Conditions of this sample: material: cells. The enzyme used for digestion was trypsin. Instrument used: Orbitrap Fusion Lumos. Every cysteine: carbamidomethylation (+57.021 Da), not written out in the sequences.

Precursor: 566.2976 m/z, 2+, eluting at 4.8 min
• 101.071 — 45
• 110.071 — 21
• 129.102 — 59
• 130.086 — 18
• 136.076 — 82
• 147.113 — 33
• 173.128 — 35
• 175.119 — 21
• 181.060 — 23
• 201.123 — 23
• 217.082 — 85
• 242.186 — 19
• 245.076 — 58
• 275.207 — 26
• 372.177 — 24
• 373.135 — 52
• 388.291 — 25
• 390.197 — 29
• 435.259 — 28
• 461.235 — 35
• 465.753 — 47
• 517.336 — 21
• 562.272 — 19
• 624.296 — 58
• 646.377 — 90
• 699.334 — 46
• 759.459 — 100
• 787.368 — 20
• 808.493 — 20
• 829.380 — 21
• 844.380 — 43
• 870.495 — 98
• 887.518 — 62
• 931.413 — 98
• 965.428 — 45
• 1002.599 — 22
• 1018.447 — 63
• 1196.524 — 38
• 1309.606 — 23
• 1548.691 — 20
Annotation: 101.07 (imm(Q)) | 129.10 (y1-H2O) | 130.09 (y1-NH3) | 147.11 (y1) | 217.08 (a2) | 242.19 (internal LK) | 245.08 (b2) | 275.21 (y2) | 372.18 (internal IEE) | 373.14 (b3) | 388.29 (y3) | 435.26 (y7-H2O++) | 517.34 (y4) | 646.38 (y5) | 759.46 (y6) | 870.50 (y7-NH3) | 887.52 (y7)
Candidate: DEQIEELKK - near certain, 99%
Modifications: none | Chemical formula: C48H82N12O19 | Calculated monoisotopic mass: 1130.5819 Da | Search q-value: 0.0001 | Precursor neutral mass: 1130.581 Da | Stretches of unproven order: D1-E2